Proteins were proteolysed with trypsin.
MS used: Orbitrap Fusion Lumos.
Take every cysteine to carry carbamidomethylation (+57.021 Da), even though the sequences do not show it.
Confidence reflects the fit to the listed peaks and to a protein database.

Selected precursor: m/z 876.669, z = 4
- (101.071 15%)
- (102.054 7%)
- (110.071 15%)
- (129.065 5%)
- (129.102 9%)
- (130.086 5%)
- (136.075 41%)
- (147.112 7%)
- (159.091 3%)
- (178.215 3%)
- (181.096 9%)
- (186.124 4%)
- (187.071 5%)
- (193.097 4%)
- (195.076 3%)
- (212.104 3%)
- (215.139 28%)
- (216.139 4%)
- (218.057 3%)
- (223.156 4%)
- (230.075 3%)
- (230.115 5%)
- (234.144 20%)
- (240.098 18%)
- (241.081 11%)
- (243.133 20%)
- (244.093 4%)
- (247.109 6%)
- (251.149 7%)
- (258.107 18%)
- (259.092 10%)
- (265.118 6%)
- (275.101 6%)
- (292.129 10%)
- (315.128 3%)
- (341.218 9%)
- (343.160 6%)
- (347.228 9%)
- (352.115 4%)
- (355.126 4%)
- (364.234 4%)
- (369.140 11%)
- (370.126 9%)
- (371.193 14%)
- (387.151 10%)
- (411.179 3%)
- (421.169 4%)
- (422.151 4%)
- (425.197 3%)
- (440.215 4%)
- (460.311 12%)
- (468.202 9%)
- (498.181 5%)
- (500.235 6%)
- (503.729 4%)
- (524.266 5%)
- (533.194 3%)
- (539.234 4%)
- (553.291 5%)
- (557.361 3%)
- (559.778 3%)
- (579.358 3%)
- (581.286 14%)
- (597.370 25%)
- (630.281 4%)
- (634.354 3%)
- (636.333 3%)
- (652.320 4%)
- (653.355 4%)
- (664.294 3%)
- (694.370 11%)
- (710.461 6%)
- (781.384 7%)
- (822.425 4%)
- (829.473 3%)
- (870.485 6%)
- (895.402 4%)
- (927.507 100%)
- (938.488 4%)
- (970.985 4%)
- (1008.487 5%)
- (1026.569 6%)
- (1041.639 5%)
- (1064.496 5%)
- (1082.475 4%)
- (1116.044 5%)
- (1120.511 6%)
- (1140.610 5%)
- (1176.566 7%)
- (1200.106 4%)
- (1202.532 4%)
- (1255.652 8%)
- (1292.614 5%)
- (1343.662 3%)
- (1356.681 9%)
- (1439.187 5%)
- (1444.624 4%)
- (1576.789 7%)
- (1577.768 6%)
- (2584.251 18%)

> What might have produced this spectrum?
LEQEEYQGEGITWHNIGYTDNVGCIHLISK
Confidence: firm, 99%

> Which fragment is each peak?
147.112 y1; 234.144 y2; 347.228 y3; 460.311 y4; 597.370 y5; 710.461 y6; 870.485 y7; 927.507 y8; 1026.569 y9; 1140.610 y10; 1255.652 y11; 1356.681 y12; 1576.789 y14; 970.985 y17++; 2584.251 y23; 1292.614 y23++; 243.133 b2; 371.193 b3; 500.235 b4; 129.102 y1-H2O; 130.086 y1-NH3; 579.358 y5-H2O; 215.139 a2; 187.071 internal GE; 218.057 internal GC; 223.156 internal IH-CO; 230.075 internal DN; 230.115 internal EQ-CO; 240.098 internal EQ-H2O; 241.081 internal EE-H2O; 244.093 internal GEG; 247.109 internal YT-H2O; 251.149 internal IH; 258.107 internal EQ; 259.092 internal EE; 265.118 internal YT; 292.129 internal YQ; 315.128 internal QGE; 364.234 internal IHL; 369.140 internal EQE-H2O; 387.151 internal EQE; 411.179 internal CIH; 421.169 internal EYQ; 468.202 internal GCIH; 524.266 internal CIHL; 539.234 internal TWHN; 101.071 Q immonium; 102.054 E immonium; 110.071 H immonium; 136.075 Y immonium; 159.091 W immonium

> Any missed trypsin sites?
No missed sites.

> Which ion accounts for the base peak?
Ion: y8. m/z: 927.507. Corresponds to the last 8 residues (GCIHLISK), charge 1+.

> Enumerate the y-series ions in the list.
y1, y2, y3, y4, y5, y6, y7, y8, y9, y10, y11, y12, y14, y17 and y23.

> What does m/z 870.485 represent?
That's y7 at m/z 870.485, in other words the last 7 residues (CIHLISK), charge 1+.